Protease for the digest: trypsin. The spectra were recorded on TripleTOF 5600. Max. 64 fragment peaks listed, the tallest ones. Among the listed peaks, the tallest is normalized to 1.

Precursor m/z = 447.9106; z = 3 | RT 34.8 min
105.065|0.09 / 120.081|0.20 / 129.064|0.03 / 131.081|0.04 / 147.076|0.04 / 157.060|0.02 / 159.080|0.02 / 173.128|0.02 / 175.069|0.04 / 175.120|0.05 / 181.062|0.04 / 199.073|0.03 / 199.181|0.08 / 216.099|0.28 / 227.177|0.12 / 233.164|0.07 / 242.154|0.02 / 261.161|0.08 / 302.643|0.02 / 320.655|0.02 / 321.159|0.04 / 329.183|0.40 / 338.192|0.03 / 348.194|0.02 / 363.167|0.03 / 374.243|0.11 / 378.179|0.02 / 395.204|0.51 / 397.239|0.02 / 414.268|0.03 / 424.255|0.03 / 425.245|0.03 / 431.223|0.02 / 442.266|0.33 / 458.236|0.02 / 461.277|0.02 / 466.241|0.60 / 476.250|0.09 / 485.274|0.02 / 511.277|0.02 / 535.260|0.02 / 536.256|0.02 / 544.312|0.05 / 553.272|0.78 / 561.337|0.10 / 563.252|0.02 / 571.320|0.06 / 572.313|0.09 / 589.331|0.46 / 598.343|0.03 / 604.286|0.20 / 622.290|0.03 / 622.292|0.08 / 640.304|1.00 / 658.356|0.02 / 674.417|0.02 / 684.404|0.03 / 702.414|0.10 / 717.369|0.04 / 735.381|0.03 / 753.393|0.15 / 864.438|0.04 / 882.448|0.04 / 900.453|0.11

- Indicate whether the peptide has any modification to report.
  The answer is no.

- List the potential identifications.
  SQILFLSSAGYR, probability 99%

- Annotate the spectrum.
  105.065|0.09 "unassigned" / 120.081|0.20 "imm. F" / 129.064|0.03 "int(AG)" / 131.081|0.04 "unassigned" / 147.076|0.04 "unassigned" / 157.060|0.02 "unassigned" / 159.080|0.02 "unassigned" / 173.128|0.02 "unassigned" / 175.069|0.04 "unassigned" / 175.120|0.05 "y1" / 181.062|0.04 "unassigned" / 199.073|0.03 "b2-NH3" / 199.181|0.08 "int(IL-CO)" / 216.099|0.28 "b2" / 227.177|0.12 "int(IL)" / 233.164|0.07 "int(LF-CO)" / 242.154|0.02 "unassigned" / 261.161|0.08 "int(LF)" / 302.643|0.02 "unassigned" / 320.655|0.02 "y6²⁺" / 321.159|0.04 "y2-NH3" / 329.183|0.40 "b3" / 338.192|0.03 "unassigned" / 348.194|0.02 "int(FLS)" / 363.167|0.03 "unassigned" / 374.243|0.11 "int(ILF)" / 378.179|0.02 "y3-NH3" / 395.204|0.51 "y3" / 397.239|0.02 "unassigned" / 414.268|0.03 "a4" / 424.255|0.03 "b4-H2O" / 425.245|0.03 "b4-NH3" / 431.223|0.02 "unassigned" / 442.266|0.33 "b4" / 458.236|0.02 "unassigned" / 461.277|0.02 "int(LFLS)" / 466.241|0.60 "y4" / 476.250|0.09 "unassigned" / 485.274|0.02 "unassigned" / 511.277|0.02 "unassigned" / 535.260|0.02 "y5-H2O" / 536.256|0.02 "y5-NH3" / 544.312|0.05 "unassigned" / 553.272|0.78 "y5" / 561.337|0.10 "a5" / 563.252|0.02 "unassigned" / 571.320|0.06 "b5-H2O" / 572.313|0.09 "b5-NH3" / 589.331|0.46 "b5" / 598.343|0.03 "unassigned" / 604.286|0.20 "unassigned" / 622.290|0.03 "unassigned" / 622.292|0.08 "y6-H2O" / 640.304|1.00 "y6" / 658.356|0.02 "unassigned" / 674.417|0.02 "unassigned" / 684.404|0.03 "b6-H2O" / 702.414|0.10 "b6" / 717.369|0.04 "unassigned" / 735.381|0.03 "y7-H2O" / 753.393|0.15 "y7" / 864.438|0.04 "unassigned" / 882.448|0.04 "y8-H2O" / 900.453|0.11 "y8"

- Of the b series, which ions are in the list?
  b2, b3, b4, b5 and b6.